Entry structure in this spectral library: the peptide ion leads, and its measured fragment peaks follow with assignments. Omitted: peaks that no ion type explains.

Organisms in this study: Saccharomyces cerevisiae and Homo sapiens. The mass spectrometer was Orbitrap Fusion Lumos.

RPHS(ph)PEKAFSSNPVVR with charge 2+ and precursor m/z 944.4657
(175.119 6) (y1)
(235.119 1) (PH internal)
(254.162 24) (b2)
(373.211 9) (b3-H2O)
(391.221 1) (b3)
(460.243 14) (b4-H3PO4)
(470.311 2) (y4)
(653.376 1) (y6-H2O)
(768.901 1) (y14-H3PO4^2+)
(817.426 1) (y15-H3PO4^2+)
(895.479 75) (precursor-H3PO4^2+)
(895.981 100) (precursor-H3PO4^2+ M+1)
(935.464 4) (precursor-H2O^2+)
(935.963 7) (precursor-NH3^2+)
(976.525 2) (y9)
(1104.622 3) (y10)
(1330.716 16) (y12)
(1399.738 4) (y13-H3PO4)
(1497.708 2) (y13)
(1536.797 10) (y14-H3PO4)
(1615.839 1) (b15-H3PO4)
ID confidence: 99%

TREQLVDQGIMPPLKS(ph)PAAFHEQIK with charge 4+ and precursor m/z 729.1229
(244.094 8) (DQ internal)
(301.116 7) (DQG internal)
(308.198 5) (PPL internal)
(339.241 5) (PLK internal)
(388.258 5) (y3)
(436.294 21) (PPLK internal)
(514.264 24) (b9^2+)
(515.260 16) (b4)
(517.300 8) (y4)
(520.782 8) (y9^2+)
(548.288 25) (y14^3+)
(600.350 7) (a5)
(628.345 32) (b5)
(654.361 11) (y5)
(699.417 8) (a6)
(724.410 10) (y13-H3PO4^2+)
(724.910 10) (y13-H3PO4^2+ M+1)
(727.412 34) (b6)
(772.935 65) (y14-H3PO4^2+)
(801.428 11) (y6)
(812.918 7) (y14-H2O^2+)
(821.924 77) (y14^2+)
(838.456 18) (y15-H3PO4^2+)
(842.438 43) (b7)
(872.464 10) (y7)
(887.444 10) (y15^2+)
(887.947 14) (y15^2+ M+1)
(923.510 5) (y17-H3PO4^2+)
(970.498 9) (b8)
(972.498 7) (y17^2+)
(999.524 6) (a9)
(1010.495 4) (b9-NH3)
(1027.520 100) (b9)
(1040.556 36) (y9)
(1109.577 23) (y10-H3PO4)
(1112.608 18) (a10)
(1140.604 44) (b10)
(1243.649 10) (a11)
(1271.644 23) (b11)
ID confidence: 99%

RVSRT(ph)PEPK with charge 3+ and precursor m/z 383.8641
(112.087 5) (Imm-R-NH3)
(129.103 48) (y1-H2O)
(130.087 12) (y1-NH3)
(147.113 28) (y1)
(199.108 7) (PE-CO internal)
(226.156 26) (y2-H2O)
(227.103 11) (PE internal)
(227.140 6) (y2-NH3)
(244.166 100) (y2)
(250.159 14) (b4^2+)
(256.178 5) (b2)
(291.678 97) (b5-H3PO4^2+)
(324.157 3) (PEP internal)
(340.205 15) (b6-H3PO4^2+)
(340.667 38) (b5^2+)
(343.209 4) (b3)
(351.206 21) (precursor-H3PO4^3+)
(355.198 6) (y3-H2O)
(389.193 4) (b6^2+)
(404.726 75) (b7-H3PO4^2+)
(453.253 7) (b8-H3PO4^2+)
(453.714 18) (b7^2+)
(470.262 12) (y4)
(482.285 4) (b4-NH3)
(582.349 8) (b5-H3PO4)
ID confidence: 95%